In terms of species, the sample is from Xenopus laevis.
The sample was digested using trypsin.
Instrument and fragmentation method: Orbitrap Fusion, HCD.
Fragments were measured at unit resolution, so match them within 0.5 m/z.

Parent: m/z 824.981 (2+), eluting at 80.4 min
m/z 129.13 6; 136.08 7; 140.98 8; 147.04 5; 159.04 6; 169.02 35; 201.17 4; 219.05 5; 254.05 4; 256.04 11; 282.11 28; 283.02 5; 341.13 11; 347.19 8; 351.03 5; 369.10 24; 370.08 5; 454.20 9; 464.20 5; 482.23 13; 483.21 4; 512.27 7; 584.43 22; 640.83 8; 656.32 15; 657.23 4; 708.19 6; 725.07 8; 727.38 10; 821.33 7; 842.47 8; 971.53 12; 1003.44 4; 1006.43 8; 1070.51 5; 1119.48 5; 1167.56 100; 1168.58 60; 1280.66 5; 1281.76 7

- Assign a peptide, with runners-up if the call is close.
  LSPALPVEDAPVISIK [almost certain, 99%]

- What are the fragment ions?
  147.04 -> y1; 347.19 -> y3; 656.32 -> y6; 727.38 -> y7; 842.47 -> y8; 971.53 -> y9; 1070.51 -> y10; 1167.56 -> y11; 584.43 -> y11^2; 1280.66 -> y12; 640.83 -> y12^2; 725.07 -> y14^2; 201.17 -> b2; 369.10 -> b4; 482.23 -> b5; 129.13 -> y1-H2O; 351.03 -> b4-H2O; 464.20 -> b5-H2O; 341.13 -> a4; 454.20 -> a5; 370.08 -> b4 iso1; 483.21 -> b5 iso1; 657.23 -> y6 iso1; 1168.58 -> y11 iso1

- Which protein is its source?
  Transketolase (tkt.L, Q6PAD4), residues 284 to 299.

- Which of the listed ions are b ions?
  b2, b4 and b5.